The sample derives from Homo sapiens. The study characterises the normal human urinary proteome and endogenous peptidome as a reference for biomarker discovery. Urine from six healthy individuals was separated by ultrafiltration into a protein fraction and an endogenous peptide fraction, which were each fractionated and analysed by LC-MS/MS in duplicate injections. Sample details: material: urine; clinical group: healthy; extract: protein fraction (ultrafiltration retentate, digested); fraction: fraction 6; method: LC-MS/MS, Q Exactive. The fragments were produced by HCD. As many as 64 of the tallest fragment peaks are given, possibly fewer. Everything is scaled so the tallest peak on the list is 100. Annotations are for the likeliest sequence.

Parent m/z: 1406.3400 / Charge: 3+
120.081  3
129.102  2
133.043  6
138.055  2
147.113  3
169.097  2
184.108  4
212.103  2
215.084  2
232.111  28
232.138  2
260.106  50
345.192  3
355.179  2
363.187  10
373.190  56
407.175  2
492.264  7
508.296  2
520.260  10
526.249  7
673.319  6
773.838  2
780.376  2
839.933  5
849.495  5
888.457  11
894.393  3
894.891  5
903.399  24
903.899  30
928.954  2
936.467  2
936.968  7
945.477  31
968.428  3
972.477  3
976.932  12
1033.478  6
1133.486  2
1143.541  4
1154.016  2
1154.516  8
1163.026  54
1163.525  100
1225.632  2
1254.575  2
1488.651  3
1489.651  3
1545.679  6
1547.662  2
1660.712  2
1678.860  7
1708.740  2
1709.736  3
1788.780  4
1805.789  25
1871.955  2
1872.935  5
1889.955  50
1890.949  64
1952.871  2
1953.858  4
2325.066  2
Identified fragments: y20²⁺ iso1 1163.53, internal C[Carbamidomethyl]VL 373.19, y20²⁺ 1163.03, y16²⁺ iso1 903.90, y16 1805.79, y16²⁺ 903.40, y17²⁺ 976.93, y3 363.19, internal C[Carbamidomethyl]VLF 520.26, y20-NH3²⁺ 1154.52, y4 526.25, a1 133.04, y5 673.32, y14 1545.68, y18²⁺ 1033.48, y16-NH3²⁺ 894.89, y10 1143.54, y17 iso1 1953.86, y13 iso1 1489.65, y8 972.48, y1 147.11, imm. F 120.08, y16-H2O²⁺ 894.39, y17-NH3²⁺ 968.43, y13 1488.65, y15 iso1 1709.74, y1-H2O 129.10, y15 1708.74, y17 1952.87, y20-H2O²⁺ 1154.02, y11-NH3 1254.58
Proposed peptides: {"C[Carbamidomethyl]RAFIQLWAFDAVKGKC[Carbamidomethyl]VLFPYGGC[Carbamidomethyl]QGNGNKFYSEK at M+1": "low", "C[Carbamidomethyl]RAFIQ[Deamidated]LWAFDAVKGKC[Carbamidomethyl]VLFPYGGC[Carbamidomethyl]QGNGNKFYSEK": "low"}
A deamidated peptide is hard to tell from a heavier isotope of the unmodified one.
Taxon: Homo sapiens